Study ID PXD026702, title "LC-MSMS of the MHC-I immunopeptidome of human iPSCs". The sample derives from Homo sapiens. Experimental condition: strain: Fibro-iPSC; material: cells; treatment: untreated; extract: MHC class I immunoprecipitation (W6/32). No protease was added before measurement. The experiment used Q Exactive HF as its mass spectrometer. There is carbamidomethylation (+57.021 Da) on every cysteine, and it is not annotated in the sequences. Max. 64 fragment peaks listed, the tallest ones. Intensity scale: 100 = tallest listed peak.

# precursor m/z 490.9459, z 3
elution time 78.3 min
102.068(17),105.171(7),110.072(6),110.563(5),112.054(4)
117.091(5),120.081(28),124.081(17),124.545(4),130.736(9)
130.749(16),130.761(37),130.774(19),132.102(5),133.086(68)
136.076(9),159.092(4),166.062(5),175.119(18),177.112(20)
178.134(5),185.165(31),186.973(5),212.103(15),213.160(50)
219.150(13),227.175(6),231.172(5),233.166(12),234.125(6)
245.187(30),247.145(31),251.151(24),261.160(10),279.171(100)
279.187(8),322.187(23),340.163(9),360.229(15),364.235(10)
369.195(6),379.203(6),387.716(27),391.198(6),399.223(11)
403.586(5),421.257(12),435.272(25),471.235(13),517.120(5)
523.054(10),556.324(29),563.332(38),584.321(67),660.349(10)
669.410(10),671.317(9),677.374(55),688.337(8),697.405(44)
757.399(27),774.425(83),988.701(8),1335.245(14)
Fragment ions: 110.072 -> imm. H, 120.081 -> imm. F, 136.076 -> imm. Y, 175.119 -> y1, 212.103 -> internal PN, 233.166 -> internal LF-CO, 251.151 -> b2, 261.160 -> internal LF, 322.187 -> y2, 340.163 -> internal PNQ, 364.235 -> b3, 379.203 -> y6-NH3^2, 387.716 -> y6^2, 421.257 -> b4, 435.272 -> y3, 471.235 -> internal HLGY, 556.324 -> a5, 563.332 -> y4, 584.321 -> b5, 660.349 -> y5-NH3, 669.410 -> a6, 677.374 -> y5, 697.405 -> b6, 757.399 -> y6-NH3, 774.425 -> y6
First choice: LHLGYLPNQLFR (very strong)
Theoretical neutral mass: 1469.8143 Da
Intensity explained: 49%
Cleavages seen: 10 of 11
Order not fixed by the main ion series: L1-H2